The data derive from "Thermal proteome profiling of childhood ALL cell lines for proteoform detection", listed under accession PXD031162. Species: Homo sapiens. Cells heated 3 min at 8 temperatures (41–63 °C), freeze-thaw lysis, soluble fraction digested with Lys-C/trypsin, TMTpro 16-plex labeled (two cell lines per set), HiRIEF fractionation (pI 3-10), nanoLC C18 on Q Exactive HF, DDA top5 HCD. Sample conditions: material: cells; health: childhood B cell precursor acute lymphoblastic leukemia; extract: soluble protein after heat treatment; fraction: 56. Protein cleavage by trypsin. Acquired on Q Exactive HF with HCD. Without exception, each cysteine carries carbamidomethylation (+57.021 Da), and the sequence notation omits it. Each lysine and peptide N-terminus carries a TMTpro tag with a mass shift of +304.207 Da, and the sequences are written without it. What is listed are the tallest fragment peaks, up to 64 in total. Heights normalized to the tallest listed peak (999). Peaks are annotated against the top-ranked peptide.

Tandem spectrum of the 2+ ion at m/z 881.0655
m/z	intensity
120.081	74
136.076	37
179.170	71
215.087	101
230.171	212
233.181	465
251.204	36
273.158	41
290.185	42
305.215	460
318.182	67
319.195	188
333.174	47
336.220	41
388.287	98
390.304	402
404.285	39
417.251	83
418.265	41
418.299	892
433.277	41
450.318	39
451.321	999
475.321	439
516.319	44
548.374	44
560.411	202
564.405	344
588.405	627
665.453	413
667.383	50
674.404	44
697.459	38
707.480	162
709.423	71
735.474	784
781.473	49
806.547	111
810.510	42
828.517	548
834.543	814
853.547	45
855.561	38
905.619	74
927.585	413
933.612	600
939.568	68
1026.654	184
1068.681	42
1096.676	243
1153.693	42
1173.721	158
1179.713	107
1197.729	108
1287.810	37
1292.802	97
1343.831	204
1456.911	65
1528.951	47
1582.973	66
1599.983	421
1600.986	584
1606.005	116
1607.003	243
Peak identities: y1 (451.321), y2 (564.405), y3 (665.453), y4 (828.517), y5 (927.585), y6 (1026.654), y7 (1173.721), y9 (1343.831), b1 (418.299), b2 (475.321), b3 (588.405), b4 (735.474), b5 (834.543), b6 (933.612), b7 (1096.676), b8 (1197.729), y4-H2O (810.510), b8-H2O (1179.713), b9-H2O (1292.802), a1 (390.304), a3 (560.411), a4 (707.480), a5 (806.547), a6 (905.619), a7 (1068.681), internal GLF (318.182), internal GLFV (417.251), imm(F) (120.081), imm(Y) (136.076), intact tag (305.215)
Rank 1: IGLFVVYTLK
Reliability: 99%
Modified residues: only the fixed ones
Chemical formula: C74[13C]14H143N13[15N]4O19
Monoisotopic mass: 1760.1097 Da
Precursor error: +3.8 ppm
Intensity explained: 73%
Backbone bonds with an ion: 9 of 9
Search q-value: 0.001
Measured neutral mass: 1760.116 Da